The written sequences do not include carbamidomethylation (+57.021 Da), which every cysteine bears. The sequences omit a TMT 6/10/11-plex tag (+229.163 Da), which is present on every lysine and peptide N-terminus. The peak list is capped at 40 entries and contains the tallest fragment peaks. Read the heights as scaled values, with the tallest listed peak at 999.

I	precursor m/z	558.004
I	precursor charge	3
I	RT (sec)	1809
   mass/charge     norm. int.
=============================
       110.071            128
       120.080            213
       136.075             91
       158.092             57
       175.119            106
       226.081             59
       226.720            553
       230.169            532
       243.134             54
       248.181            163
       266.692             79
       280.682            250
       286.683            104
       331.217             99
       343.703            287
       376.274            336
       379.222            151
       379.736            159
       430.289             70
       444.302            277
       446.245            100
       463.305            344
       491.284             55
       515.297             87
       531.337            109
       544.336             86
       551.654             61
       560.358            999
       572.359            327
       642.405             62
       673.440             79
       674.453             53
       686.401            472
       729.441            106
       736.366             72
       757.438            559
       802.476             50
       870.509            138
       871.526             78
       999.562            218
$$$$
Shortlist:
1. TIQNALELPSK - very high
Modified residues: only the fixed ones; Elemental formula: C69[13C]8H132N16[15N]2O22; Explained intensity: 61%
Fragment assignments: tag ion (230.17); int LE (243.13); y3++ (280.68); b1 (331.22); y1 (376.27); b2 (444.30); y2 (463.31); y3 (560.36); b3 (572.36); y4 (673.44); y4 iso1 (674.45); b4 (686.40); a5 (729.44); b5 (757.44); y5 (802.48); b7 (999.56)

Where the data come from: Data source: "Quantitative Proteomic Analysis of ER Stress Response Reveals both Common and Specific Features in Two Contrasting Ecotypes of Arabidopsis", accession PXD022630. The sample originates from Arabidopsis thaliana. Conditions of this sample: material: whole seedlings. The enzyme used for digestion was trypsin. Instrument and fragmentation method: Q Exactive, HCD.